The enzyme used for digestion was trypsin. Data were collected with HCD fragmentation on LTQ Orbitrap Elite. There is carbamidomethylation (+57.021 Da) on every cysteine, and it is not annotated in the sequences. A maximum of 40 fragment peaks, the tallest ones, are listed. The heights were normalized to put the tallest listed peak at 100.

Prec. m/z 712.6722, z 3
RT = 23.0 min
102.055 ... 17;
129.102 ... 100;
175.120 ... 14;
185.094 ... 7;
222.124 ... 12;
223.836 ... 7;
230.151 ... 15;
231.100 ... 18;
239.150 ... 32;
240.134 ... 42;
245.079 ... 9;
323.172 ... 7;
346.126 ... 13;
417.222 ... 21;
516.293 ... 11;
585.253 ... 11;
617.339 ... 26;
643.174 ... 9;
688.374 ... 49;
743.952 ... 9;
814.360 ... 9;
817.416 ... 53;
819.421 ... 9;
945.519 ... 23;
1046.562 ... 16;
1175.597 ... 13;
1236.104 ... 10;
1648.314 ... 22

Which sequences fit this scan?
  QKTEDETEETKEATVNQR | confident

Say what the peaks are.
102.055 imm. E
175.120 y1
230.151 KT internal
231.100 TE internal
239.150 b2-H2O
240.134 b2-NH3
245.079 ED internal
346.126 TED internal
417.222 y3
516.293 y4
585.253 b5-NH3
617.339 y5
688.374 y6
814.360 b7-H2O
817.416 y7
945.519 y8
1046.562 y9
1175.597 y10

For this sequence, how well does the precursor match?
Error -1.4 ppm vs. calculated m/z 712.6732.

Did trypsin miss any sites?
2, after K2 and K11.